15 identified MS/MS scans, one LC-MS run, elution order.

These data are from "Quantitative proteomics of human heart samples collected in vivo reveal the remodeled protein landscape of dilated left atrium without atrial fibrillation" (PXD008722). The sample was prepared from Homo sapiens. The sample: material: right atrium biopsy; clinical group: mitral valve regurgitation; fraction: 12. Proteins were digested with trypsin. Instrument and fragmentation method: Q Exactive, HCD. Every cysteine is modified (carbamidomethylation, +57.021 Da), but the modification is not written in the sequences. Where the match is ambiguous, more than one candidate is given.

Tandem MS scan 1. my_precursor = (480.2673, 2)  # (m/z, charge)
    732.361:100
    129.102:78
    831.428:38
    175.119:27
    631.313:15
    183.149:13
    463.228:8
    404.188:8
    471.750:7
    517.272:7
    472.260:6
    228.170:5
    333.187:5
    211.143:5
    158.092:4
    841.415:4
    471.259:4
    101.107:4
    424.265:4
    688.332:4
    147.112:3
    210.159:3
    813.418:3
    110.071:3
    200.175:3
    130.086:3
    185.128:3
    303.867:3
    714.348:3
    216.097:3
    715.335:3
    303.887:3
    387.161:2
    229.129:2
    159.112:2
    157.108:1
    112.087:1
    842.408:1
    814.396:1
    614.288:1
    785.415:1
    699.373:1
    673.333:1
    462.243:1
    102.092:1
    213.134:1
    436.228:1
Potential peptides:
1) KVTNINDR, 0.99
Bonds covered: 6 of 7 | Precursor neutral mass: 958.520 Da
Marked peaks: y1+ (175.119); y3+ (404.188); y4+ (517.272); y5+ (631.313); y6+ (732.361); y7+ (831.428); b2+ (228.170); b7+ (785.415); y1-H2O+ (157.108); y1-NH3+ (158.092); y3-NH3+ (387.161); y5-NH3+ (614.288); y6-H2O+ (714.348); y6-NH3+ (715.335); y7-H2O+ (813.418); y7-NH3+ (814.396); b2-H2O+ (210.159); b2-NH3+ (211.143); a1+ (101.107); a2+ (200.175); prec-H2O++ (471.259); prec-NH3++ (471.750); int. TN (216.097); imm(R-NH3) (112.087)

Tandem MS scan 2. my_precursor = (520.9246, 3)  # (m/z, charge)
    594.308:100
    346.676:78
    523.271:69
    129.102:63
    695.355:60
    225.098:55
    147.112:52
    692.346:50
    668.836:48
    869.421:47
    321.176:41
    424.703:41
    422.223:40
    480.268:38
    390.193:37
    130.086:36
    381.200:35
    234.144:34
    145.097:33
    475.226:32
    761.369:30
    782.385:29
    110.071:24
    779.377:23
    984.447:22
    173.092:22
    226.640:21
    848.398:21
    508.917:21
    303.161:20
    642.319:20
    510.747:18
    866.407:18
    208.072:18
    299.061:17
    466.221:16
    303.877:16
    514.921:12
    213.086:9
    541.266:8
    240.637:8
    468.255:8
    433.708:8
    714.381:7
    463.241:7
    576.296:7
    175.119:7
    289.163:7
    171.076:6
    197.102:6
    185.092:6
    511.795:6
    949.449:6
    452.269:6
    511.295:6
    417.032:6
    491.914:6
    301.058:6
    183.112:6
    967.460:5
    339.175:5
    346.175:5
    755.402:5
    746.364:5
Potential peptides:
1) SHRVPDSSTATTSSK, 0.99
Bonds covered: 14 of 14 | Precursor neutral mass: 1559.752 Da
Marked peaks: y1+ (147.112); y2+ (234.144); y3+ (321.176); y4+ (422.223); y5+ (523.271); y6+ (594.308); y7+ (695.355); y8+ (782.385); y9+ (869.421); y10+ (984.447); y13++ (668.836); y14+++ (491.914); b2+ (225.098); b3+ (381.200); b4+ (480.268); b4++ (240.637); b5++ (289.163); b6+ (692.346); b6++ (346.676); b7+ (779.377); b7++ (390.193); b8+ (866.407); b8++ (433.708); b9+ (967.460); y1-H2O+ (129.102); y1-NH3+ (130.086); y6-H2O+ (576.296); y7-H2O++ (339.175); b4-NH3+ (463.241); b7-H2O+ (761.369); b8-H2O+ (848.398); b8-H2O++ (424.703); b9-H2O+ (949.449); b9-H2O++ (475.226); b10-H2O++ (510.747); a2+ (197.102); a4+ (452.269); prec-H2O+++ (514.921); int. TA-CO (145.097); int. TA (173.092); int. PD-CO (185.092); int. PD (213.086); int. RVPD (468.255); imm(H) (110.071)

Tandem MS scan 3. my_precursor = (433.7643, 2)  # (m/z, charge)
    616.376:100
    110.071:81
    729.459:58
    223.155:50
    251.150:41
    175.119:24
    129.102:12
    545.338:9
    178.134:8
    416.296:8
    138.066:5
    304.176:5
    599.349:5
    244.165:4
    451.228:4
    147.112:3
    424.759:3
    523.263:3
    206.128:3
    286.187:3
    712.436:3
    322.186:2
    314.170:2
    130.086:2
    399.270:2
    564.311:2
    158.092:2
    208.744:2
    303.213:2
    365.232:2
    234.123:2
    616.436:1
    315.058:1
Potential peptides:
1) HLAEIKR, 0.99
Bonds covered: 6 of 6 | Precursor neutral mass: 865.514 Da
Marked peaks: y1+ (175.119); y2+ (303.213); y3+ (416.296); y4+ (545.338); y5+ (616.376); y6+ (729.459); y6++ (365.232); b2+ (251.150); b3+ (322.186); b4+ (451.228); b5+ (564.311); y1-NH3+ (158.092); y2-NH3+ (286.187); y3-NH3+ (399.270); y5-NH3+ (599.349); y6-NH3+ (712.436); b3-H2O+ (304.176); a2+ (223.155); prec-H2O++ (424.759); int. LAE (314.170); imm(H) (110.071)

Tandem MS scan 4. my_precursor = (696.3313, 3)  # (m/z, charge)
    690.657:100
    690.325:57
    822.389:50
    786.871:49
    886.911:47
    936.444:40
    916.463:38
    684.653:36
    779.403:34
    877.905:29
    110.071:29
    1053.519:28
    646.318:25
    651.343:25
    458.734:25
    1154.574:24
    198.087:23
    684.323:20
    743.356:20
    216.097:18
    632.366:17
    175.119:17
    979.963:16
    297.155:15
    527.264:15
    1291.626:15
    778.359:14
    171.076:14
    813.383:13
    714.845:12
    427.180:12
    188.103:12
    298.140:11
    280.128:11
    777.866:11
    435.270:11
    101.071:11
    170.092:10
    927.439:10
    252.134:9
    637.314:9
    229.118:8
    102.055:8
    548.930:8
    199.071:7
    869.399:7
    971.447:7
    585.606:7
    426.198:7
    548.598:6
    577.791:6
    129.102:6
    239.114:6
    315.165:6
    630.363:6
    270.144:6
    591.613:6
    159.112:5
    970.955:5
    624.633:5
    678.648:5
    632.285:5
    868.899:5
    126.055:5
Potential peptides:
1) QSVEASGHHTHHQSEFLR, 0.99
Bonds covered: 15 of 17 | Precursor neutral mass: 2085.972 Da
Marked peaks: y1+ (175.119); y3+ (435.270); y5+ (651.343); y6+ (779.403); y7+ (916.463); y7++ (458.734); y8+ (1053.519); y8++ (527.264); y9+ (1154.574); y9++ (577.791); y10+ (1291.626); y10++ (646.318); y11++ (714.845); y12++ (743.356); y13++ (786.871); y14++ (822.389); y15++ (886.911); y15+++ (591.613); y16++ (936.444); y16+++ (624.633); y17++ (979.963); b2+ (216.097); b3+ (315.165); y10-H2O++ (637.314); y13-H2O++ (777.866); y14-H2O++ (813.383); y15-H2O++ (877.905); y16-H2O++ (927.439); y17-H2O++ (970.955); y17-NH3++ (971.447); b2-H2O+ (198.087); b2-NH3+ (199.071); b3-H2O+ (297.155); b3-NH3+ (298.140); b4-H2O+ (426.198); b4-NH3+ (427.180); a1+ (101.071); a2+ (188.103); prec-H2O+++ (690.325); prec-NH3+++ (690.657); int. VE (229.118); int. HT (239.114); imm(E) (102.055); imm(H) (110.071)

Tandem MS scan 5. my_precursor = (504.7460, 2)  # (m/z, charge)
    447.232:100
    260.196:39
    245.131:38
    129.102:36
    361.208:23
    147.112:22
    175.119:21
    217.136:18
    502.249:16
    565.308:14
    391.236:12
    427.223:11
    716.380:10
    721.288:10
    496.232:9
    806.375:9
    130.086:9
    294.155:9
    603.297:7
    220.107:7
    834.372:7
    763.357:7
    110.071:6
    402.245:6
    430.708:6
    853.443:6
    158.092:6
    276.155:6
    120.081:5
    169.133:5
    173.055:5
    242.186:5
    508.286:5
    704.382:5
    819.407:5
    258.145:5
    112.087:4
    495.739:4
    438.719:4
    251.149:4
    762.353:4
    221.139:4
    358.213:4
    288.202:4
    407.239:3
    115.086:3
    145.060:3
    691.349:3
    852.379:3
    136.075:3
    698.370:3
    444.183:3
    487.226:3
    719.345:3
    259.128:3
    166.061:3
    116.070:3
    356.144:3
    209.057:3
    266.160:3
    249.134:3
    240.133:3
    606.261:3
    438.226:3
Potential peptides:
1) DGDRYNLR, 0.99
Bonds covered: 7 of 7 | Precursor neutral mass: 1007.477 Da
Marked peaks: y1+ (175.119); y2+ (288.202); y3+ (402.245); y4+ (565.308); y5++ (361.208); y7++ (447.232); b2+ (173.055); b4+ (444.183); b6+ (721.288); b7+ (834.372); y1-NH3+ (158.092); y5-NH3+ (704.382); y6-NH3+ (819.407); y7-H2O++ (438.226); y7-NH3++ (438.719); a2+ (145.060); a7+ (806.375); prec-H2O++ (495.739); prec-NH3++ (496.232); imm(R-NH3) (112.087); imm(Y) (136.075)

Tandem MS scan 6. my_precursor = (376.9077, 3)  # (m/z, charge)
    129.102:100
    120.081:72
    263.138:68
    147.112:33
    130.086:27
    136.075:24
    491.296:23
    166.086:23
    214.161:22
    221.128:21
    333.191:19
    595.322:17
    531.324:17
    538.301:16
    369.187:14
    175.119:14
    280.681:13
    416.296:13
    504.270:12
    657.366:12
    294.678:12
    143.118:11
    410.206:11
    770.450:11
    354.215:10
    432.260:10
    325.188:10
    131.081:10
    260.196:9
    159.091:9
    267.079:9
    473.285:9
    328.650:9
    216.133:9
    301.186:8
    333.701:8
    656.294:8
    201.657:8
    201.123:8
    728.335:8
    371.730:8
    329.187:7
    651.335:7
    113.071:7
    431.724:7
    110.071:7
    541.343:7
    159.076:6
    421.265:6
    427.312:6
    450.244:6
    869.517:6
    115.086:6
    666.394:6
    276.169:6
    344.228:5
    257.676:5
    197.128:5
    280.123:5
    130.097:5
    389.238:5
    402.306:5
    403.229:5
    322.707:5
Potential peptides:
1) RKGISDLVLK, 0.90
Bonds covered: 4 of 9 | Precursor neutral mass: 1127.701 Da
Marked peaks: y1+ (147.112); y2+ (260.196); b6+ (657.366); b6++ (329.187); b7+ (770.450); b8+ (869.517); y1-H2O+ (129.102); y1-NH3+ (130.086)

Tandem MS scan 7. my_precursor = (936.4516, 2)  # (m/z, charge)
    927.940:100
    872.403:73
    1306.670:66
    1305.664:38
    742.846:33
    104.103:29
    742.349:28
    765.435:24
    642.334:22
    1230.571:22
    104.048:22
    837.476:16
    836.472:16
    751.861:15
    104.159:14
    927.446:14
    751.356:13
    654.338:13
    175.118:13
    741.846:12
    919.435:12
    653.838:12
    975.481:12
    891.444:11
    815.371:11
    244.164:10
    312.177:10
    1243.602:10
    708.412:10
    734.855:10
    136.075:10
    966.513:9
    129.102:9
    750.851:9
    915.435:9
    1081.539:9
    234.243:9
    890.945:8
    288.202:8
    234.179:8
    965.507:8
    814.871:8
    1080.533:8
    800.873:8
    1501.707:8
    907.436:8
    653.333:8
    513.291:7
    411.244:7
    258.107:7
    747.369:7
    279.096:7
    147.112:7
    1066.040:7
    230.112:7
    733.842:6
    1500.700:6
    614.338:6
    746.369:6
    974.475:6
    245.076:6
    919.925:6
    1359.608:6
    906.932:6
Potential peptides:
1) VAWREPGRCELNCPK, 0.90
Bonds covered: 5 of 14 | Precursor neutral mass: 1870.889 Da
Marked peaks: y1+ (147.112); y2+ (244.164); y10+ (1230.571); y11+ (1359.608); b4+ (513.291); b5+ (642.334); b12++ (734.855); b13++ (814.871); y1-H2O+ (129.102); y6-H2O+ (742.349); a5+ (614.338); prec-H2O++ (927.446); prec-NH3++ (927.940); b13++ iso1 (815.371)

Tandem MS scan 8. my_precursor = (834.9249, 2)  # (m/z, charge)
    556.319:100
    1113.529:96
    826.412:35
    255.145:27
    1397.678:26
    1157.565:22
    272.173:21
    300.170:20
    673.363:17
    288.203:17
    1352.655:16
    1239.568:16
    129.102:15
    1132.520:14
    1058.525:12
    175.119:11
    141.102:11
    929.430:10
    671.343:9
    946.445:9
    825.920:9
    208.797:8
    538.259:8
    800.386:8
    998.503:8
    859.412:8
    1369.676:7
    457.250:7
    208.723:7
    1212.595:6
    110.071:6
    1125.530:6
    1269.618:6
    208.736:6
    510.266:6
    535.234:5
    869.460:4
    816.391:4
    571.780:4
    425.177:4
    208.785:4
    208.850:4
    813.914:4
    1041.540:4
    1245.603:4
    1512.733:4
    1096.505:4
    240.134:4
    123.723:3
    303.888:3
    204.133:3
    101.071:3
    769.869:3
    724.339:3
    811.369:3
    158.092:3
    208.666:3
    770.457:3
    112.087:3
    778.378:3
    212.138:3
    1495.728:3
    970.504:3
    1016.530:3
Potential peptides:
1) IWLNGREEDVGQPR, 0.99
Bonds covered: 11 of 13 | Precursor neutral mass: 1667.835 Da
Marked peaks: y1+ (175.119); y2+ (272.173); y4+ (457.250); y5+ (556.319); y6+ (671.343); y7+ (800.386); y8+ (929.430); y10++ (571.780); y12+ (1369.676); y13++ (778.378); b2+ (300.170); b7+ (869.460); b8+ (998.503); b9+ (1113.529); b10+ (1212.595); b11+ (1269.618); b12+ (1397.678); y1-NH3+ (158.092); y2-NH3+ (255.145); y10-NH3+ (1125.530); y11-NH3+ (1239.568); y12-NH3+ (1352.655); y13-NH3++ (769.869); b4-NH3+ (510.266); b9-NH3+ (1096.505); a8+ (970.504); prec-H2O++ (825.920); prec-NH3++ (826.412); imm(Q) (101.071); imm(R-NH3) (112.087)

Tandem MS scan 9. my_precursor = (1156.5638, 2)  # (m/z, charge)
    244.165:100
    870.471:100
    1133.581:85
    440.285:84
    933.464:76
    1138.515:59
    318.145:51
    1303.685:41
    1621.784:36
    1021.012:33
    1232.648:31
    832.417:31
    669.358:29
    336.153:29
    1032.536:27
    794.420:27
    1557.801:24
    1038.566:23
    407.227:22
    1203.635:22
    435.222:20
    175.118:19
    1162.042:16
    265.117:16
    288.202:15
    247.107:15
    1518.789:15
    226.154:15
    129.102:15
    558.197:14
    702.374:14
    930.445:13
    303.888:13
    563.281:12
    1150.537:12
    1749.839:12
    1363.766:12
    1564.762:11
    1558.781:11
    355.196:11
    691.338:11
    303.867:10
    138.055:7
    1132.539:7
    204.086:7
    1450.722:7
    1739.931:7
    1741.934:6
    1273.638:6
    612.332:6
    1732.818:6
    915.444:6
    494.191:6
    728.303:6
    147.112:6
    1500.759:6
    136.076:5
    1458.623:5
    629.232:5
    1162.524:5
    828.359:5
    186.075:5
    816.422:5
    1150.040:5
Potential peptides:
1) YTAVQQGNM[Oxidation]AVTVTYGGDPVPK, 0.99
Bonds covered: 18 of 21 | Precursor neutral mass: 2311.113 Da
Marked peaks: y1+ (147.112); y2+ (244.165); y4+ (440.285); y6+ (612.332); y7+ (669.358); y8+ (832.417); y9+ (933.464); y10+ (1032.536); y11+ (1133.581); y12+ (1232.648); y13+ (1303.685); y14+ (1450.722); y15+ (1564.762); y16+ (1621.784); y17+ (1749.839); b2+ (265.117); b3+ (336.153); b4+ (435.222); b5+ (563.281); b6+ (691.338); y1-H2O+ (129.102); y2-H2O+ (226.154); y15-CH4SO+ (1500.759); y17-NH3+ (1732.818); y18-H2O++ (930.445); b2-H2O+ (247.107); b3-H2O+ (318.145); b11-NH3+ (1162.524); a4+ (407.227); imm(Y) (136.076)

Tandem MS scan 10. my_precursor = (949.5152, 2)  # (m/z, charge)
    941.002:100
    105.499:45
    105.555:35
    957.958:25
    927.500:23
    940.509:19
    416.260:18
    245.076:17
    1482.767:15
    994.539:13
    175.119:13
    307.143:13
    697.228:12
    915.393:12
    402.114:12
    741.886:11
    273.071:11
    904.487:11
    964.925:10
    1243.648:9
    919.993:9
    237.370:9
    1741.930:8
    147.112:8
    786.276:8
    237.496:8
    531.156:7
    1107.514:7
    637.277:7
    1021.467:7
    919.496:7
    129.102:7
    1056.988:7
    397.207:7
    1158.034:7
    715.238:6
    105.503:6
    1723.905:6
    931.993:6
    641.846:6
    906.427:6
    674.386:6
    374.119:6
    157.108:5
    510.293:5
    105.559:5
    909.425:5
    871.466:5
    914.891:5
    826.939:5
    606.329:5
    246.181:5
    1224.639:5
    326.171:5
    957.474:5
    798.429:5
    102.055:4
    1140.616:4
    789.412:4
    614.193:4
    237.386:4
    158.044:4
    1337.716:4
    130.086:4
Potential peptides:
1) RFGTVLTEHVAAAELGAR, 0.99
Bonds covered: 11 of 17 | Precursor neutral mass: 1897.016 Da
Marked peaks: y1+ (175.119); y4+ (416.260); y10+ (994.539); y12+ (1224.639); y13+ (1337.716); y17+ (1741.930); y17++ (871.466); b8+ (904.487); b10+ (1140.616); b11++ (606.329); b12++ (641.846); b14+ (1482.767); b14++ (741.886); b15++ (798.429); b16++ (826.939); b17+ (1723.905); y1-H2O+ (157.108); prec-H2O++ (940.509); prec-NH3++ (941.002); imm(E) (102.055)

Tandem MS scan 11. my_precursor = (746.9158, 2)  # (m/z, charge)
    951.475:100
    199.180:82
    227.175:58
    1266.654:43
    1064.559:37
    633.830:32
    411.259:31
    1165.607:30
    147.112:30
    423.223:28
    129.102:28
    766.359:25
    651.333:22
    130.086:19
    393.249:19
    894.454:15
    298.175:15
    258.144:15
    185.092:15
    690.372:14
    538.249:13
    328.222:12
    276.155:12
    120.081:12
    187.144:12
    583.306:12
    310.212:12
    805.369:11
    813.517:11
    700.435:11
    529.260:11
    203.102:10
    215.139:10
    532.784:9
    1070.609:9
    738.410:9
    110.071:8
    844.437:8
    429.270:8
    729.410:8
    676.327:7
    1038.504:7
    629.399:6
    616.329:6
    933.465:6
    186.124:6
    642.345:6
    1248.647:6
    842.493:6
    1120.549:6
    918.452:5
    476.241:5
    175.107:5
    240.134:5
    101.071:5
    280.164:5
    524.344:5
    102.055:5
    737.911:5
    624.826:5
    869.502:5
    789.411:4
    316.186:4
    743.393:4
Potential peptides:
1) LLTTIGKDLDFEK, 0.99
Bonds covered: 12 of 12 | Precursor neutral mass: 1491.817 Da
Marked peaks: y1+ (147.112); y2+ (276.155); y3+ (423.223); y4+ (538.249); y5+ (651.333); y6+ (766.359); y7+ (894.454); y8+ (951.475); y8++ (476.241); y9+ (1064.559); y9++ (532.784); y10+ (1165.607); y10++ (583.306); y11+ (1266.654); y11++ (633.830); y12++ (690.372); b2+ (227.175); b3+ (328.222); b4+ (429.270); b8+ (842.493); b10+ (1070.609); y1-H2O+ (129.102); y1-NH3+ (130.086); y2-H2O+ (258.144); y8-H2O+ (933.465); y11-H2O+ (1248.647); y11-H2O++ (624.826); b3-H2O+ (310.212); b4-H2O+ (411.259); b5-H2O+ (524.344); a2+ (199.180); prec-H2O++ (737.911); int. TT-CO (175.107); int. TT-H2O (185.092); int. GK (186.124); int. LT-CO (187.144); int. TT (203.102); int. LT (215.139); int. LTT-H2O (298.175); int. LTT (316.186); imm(E) (102.055); imm(F) (120.081)

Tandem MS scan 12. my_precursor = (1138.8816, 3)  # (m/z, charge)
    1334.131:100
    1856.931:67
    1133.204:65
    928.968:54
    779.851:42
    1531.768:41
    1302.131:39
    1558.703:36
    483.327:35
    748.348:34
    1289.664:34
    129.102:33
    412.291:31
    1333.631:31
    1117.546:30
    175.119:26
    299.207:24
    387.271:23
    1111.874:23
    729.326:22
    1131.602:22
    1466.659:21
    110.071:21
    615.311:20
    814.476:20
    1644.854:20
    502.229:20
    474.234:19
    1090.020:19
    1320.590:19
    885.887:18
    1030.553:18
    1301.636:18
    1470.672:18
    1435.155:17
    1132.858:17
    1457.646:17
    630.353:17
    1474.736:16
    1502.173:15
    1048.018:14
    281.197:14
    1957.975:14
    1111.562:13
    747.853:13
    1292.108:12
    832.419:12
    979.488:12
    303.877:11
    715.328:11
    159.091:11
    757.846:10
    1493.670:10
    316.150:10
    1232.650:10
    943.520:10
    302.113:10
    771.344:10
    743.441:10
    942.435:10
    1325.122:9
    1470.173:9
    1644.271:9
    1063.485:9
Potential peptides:
1) KAVLASM[Oxidation]DNENMHTPDIGGQGTTSEAIQDVIR, 0.99
Bonds covered: 20 of 31 | Precursor neutral mass: 3413.623 Da
Marked peaks: y1+ (175.119); y3+ (387.271); y5+ (630.353); y6+ (743.441); y7+ (814.476); y8+ (943.520); y9+ (1030.553); y10+ (1131.602); y11+ (1232.650); y12+ (1289.664); y14+ (1474.736); y15+ (1531.768); y16+ (1644.854); y18+ (1856.931); y18++ (928.968); y19+ (1957.975); y19++ (979.488); y20++ (1048.018); y24++ (1292.108); y27++ (1466.659); y28++ (1502.173); b3+ (299.207); b4+ (412.291); b5+ (483.327); b8+ (832.419); b12+ (1320.590); b13+ (1457.646); b13++ (729.326); b14+ (1558.703); b14++ (779.851); b16++ (885.887); b17++ (942.435); b20++ (1063.485); y28-CH4SO++ (1470.173); y28-NH3++ (1493.670); b3-H2O+ (281.197); b14-NH3++ (771.344); prec-CH4SO+++ (1117.546); prec-NH3+++ (1133.204); imm(H) (110.071); y28-CH4SO++ iso1 (1470.672)

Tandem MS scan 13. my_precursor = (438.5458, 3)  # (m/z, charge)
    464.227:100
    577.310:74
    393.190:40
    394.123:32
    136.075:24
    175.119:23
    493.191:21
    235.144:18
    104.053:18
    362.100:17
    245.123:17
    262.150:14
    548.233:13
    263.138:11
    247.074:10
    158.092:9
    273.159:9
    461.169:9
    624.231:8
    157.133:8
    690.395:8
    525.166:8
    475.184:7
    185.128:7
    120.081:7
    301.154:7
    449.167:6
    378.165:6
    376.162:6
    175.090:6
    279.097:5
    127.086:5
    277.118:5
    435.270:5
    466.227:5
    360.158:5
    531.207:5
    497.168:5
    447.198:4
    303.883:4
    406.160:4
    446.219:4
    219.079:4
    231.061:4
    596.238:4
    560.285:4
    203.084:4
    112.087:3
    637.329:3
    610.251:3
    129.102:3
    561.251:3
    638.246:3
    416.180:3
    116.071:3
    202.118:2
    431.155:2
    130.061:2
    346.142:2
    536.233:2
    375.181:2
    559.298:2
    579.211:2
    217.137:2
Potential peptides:
1) VYDDMILAMSR, 0.99
Bonds covered: 9 of 10 | Precursor neutral mass: 1312.616 Da
Marked peaks: y1+ (175.119); y2+ (262.150); y3+ (393.190); y4+ (464.227); y5+ (577.310); y6+ (690.395); b2+ (263.138); b3+ (378.165); b4+ (493.191); b5+ (624.231); y1-NH3+ (158.092); y2-NH3+ (245.123); y3-H2O+ (375.181); y3-NH3+ (376.162); y4-H2O+ (446.219); y4-NH3+ (447.198); y5-H2O+ (559.298); y5-NH3+ (560.285); b3-H2O+ (360.158); b4-H2O+ (475.184); a2+ (235.144); a5+ (596.238); int. LA-CO (157.133); int. AM-CO (175.090); int. LA (185.128); int. AM (203.084); int. MS (219.079); int. DD (231.061); int. DM (247.074); int. YD (279.097); int. DDM (362.100); int. YDD (394.123); int. YDDM (525.166); imm(M) (104.053); imm(R-NH3) (112.087); imm(Y) (136.075)

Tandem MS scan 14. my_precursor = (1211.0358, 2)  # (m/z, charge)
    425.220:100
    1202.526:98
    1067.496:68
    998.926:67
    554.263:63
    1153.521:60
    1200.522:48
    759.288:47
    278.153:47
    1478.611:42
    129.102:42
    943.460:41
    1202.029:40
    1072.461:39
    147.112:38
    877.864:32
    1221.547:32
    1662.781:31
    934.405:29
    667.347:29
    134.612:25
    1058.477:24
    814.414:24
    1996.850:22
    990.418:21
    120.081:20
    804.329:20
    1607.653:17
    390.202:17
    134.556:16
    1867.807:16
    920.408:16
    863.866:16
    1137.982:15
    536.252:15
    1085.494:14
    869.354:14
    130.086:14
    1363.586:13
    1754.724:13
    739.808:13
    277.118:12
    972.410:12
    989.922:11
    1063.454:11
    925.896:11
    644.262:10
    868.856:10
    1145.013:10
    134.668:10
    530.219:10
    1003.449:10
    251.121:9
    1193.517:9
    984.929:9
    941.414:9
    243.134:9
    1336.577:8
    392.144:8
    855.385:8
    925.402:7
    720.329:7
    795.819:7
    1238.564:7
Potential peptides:
1) DGDKNNDGRIDYDEFLEFMK, 0.99
Bonds covered: 17 of 19 | Precursor neutral mass: 2420.057 Da
Marked peaks: y1+ (147.112); y2+ (278.153); y3+ (425.220); y4+ (554.263); y5+ (667.347); y6+ (814.414); y7+ (943.460); y8+ (1058.477); y9+ (1221.547); y10+ (1336.577); y13+ (1662.781); y16++ (1003.449); y17++ (1067.496); y19++ (1153.521); b5+ (530.219); b6+ (644.262); b7+ (759.288); b9+ (972.410); b10+ (1085.494); b11+ (1200.522); b12+ (1363.586); b13+ (1478.611); b13++ (739.808); b14+ (1607.653); b14++ (804.329); b15+ (1754.724); b15++ (877.864); b16+ (1867.807); b16++ (934.405); b17+ (1996.850); b17++ (998.926); b18++ (1072.461); b19++ (1137.982); y1-H2O+ (129.102); y1-NH3+ (130.086); y4-H2O+ (536.252); y19-NH3++ (1145.013); b14-NH3++ (795.819); b15-H2O++ (868.856); b15-NH3++ (869.354); b16-H2O++ (925.402); b16-NH3++ (925.896); b17-H2O++ (989.922); b17-NH3++ (990.418); b18-H2O++ (1063.454); prec-H2O++ (1202.029); prec-NH3++ (1202.526); int. LE (243.134); int. EF (277.118); int. EFL (390.202); int. DEF (392.144); imm(F) (120.081)

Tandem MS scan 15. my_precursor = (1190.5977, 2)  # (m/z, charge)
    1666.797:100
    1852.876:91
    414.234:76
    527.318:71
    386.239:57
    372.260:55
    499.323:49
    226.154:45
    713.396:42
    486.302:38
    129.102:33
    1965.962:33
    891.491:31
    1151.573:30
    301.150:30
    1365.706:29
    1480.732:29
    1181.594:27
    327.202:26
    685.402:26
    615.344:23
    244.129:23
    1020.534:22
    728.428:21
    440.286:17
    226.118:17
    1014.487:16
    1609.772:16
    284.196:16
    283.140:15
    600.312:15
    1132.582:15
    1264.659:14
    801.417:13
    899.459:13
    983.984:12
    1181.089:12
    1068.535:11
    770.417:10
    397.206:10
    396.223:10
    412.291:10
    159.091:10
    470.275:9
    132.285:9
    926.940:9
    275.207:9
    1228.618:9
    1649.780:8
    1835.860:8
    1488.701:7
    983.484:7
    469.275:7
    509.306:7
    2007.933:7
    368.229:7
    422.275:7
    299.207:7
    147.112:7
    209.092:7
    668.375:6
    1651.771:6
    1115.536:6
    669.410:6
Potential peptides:
1) NKGITWGEETLMEYLENPKK, 0.99
Bonds covered: 11 of 19 | Precursor neutral mass: 2379.181 Da
Marked peaks: y1+ (147.112); y2+ (275.207); y3+ (372.260); y4+ (486.302); y5+ (615.344); y6+ (728.428); y7+ (891.491); y8+ (1020.534); y9+ (1151.573); y10+ (1264.659); y11+ (1365.706); y1-H2O+ (129.102); y4-NH3+ (469.275); b2-NH3+ (226.118); b3-NH3+ (283.140); b4-NH3+ (396.223); prec-H2O++ (1181.594); int. KGI (299.207); imm(W) (159.091)